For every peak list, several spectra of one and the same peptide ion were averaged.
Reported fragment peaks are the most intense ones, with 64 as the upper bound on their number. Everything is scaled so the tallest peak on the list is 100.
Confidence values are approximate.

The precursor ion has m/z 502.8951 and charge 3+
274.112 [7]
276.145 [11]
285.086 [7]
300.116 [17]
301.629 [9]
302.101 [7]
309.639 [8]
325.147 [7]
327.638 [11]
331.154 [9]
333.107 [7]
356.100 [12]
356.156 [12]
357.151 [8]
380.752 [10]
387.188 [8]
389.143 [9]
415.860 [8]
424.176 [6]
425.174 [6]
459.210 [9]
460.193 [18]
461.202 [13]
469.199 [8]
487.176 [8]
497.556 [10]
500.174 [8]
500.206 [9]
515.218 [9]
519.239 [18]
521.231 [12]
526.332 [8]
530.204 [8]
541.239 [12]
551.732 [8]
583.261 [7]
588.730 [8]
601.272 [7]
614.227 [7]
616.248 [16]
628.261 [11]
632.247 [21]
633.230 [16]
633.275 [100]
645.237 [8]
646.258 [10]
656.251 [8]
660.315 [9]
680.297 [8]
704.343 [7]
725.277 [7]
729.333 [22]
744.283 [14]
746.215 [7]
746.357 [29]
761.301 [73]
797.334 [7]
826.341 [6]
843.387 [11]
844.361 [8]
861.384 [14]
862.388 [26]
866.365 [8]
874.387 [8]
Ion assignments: 276.145 -> y2; 519.239 -> y4; 633.275 -> y5; 746.357 -> y6; 861.384 -> y7; 632.247 -> y10^2+; 460.193 -> b4; 646.258 -> b5; 761.301 -> b6; 874.387 -> b7; 551.732 -> b9^2+; 616.248 -> b10^2+; 387.188 -> y3-H2O; 729.333 -> y6-NH3; 843.387 -> y7-H2O; 844.361 -> y7-NH3; 515.218 -> y8-H2O^2+; 356.156 -> b3-NH3; 628.261 -> b5-H2O; 744.283 -> b6-NH3; 274.112 -> int(SW); 389.143 -> int(SWD); 487.176 -> int(NNEE)
Interpretation: DKESWDLNNEEK, probability 0.99
Modifications: none | Calculated mass: 1505.6634 Da | Intensity explained: 55% | Bond coverage: 8 of 11

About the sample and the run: Derived from Zea mays. Fragmentation method: CID.